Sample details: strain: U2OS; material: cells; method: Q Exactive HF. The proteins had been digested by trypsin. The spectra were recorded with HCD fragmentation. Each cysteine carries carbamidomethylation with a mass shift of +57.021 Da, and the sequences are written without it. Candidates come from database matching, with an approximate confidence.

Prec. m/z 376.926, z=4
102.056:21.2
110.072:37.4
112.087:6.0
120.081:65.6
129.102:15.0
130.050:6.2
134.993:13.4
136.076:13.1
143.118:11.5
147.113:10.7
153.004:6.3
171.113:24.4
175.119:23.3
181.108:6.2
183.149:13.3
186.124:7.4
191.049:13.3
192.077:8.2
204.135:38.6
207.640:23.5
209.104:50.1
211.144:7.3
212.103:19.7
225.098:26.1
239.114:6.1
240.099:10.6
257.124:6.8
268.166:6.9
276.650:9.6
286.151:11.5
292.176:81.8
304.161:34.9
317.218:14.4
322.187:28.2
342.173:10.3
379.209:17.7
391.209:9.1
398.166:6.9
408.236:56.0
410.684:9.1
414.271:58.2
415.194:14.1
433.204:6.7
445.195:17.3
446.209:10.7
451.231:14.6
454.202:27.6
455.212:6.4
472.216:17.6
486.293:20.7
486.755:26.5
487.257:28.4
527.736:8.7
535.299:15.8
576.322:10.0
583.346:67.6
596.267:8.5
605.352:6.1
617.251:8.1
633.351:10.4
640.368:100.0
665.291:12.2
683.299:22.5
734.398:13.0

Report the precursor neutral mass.
1503.675 Da = 4 × (m/z − 1.00728).

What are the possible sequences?
AHLEFSHSYEER, 0.99

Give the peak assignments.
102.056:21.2 [Imm-E]
110.072:37.4 [Imm-H]
112.087:6.0 [Imm-R-NH3]
120.081:65.6 [Imm-F]
129.102:15.0 [?]
130.050:6.2 [?]
134.993:13.4 [?]
136.076:13.1 [Imm-Y]
143.118:11.5 [?]
147.113:10.7 [?]
153.004:6.3 [?]
171.113:24.4 [?]
175.119:23.3 [y_1]
181.108:6.2 [a_2]
183.149:13.3 [?]
186.124:7.4 [?]
191.049:13.3 [?]
192.077:8.2 [?]
204.135:38.6 [?]
207.640:23.5 [?]
209.104:50.1 [b_2]
211.144:7.3 [?]
212.103:19.7 [?]
225.098:26.1 [?]
239.114:6.1 [?]
240.099:10.6 [?]
257.124:6.8 [?]
268.166:6.9 [?]
276.650:9.6 [?]
286.151:11.5 [y_2-H2O]
292.176:81.8 [?]
304.161:34.9 [y_2]
317.218:14.4 [?]
322.187:28.2 [b_3]
342.173:10.3 [?]
379.209:17.7 [?]
391.209:9.1 [?]
398.166:6.9 [?]
408.236:56.0 [?]
410.684:9.1 [y_6++]
414.271:58.2 [?]
415.194:14.1 [y_3-H2O]
433.204:6.7 [y_3]
445.195:17.3 [y_7-H2O++]
446.209:10.7 [b_8-H2O++]
451.231:14.6 [b_4]
454.202:27.6 [y_7++]
455.212:6.4 [b_8++]
472.216:17.6 [?]
486.293:20.7 [?]
486.755:26.5 [?]
487.257:28.4 [?]
527.736:8.7 [y_8++]
535.299:15.8 [?]
576.322:10.0 [?]
583.346:67.6 [?]
596.267:8.5 [y_4]
605.352:6.1 [?]
617.251:8.1 [?]
633.351:10.4 [?]
640.368:100.0 [?]
665.291:12.2 [y_5-H2O]
683.299:22.5 [y_5]
734.398:13.0 [?]

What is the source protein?
Protein ZNF365 (ZNF365, Q70YC5), residues 45 to 56.

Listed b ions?
b2, b3, b4 and b8.

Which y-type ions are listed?
y1, y2, y3, y4, y5, y6, y7 and y8.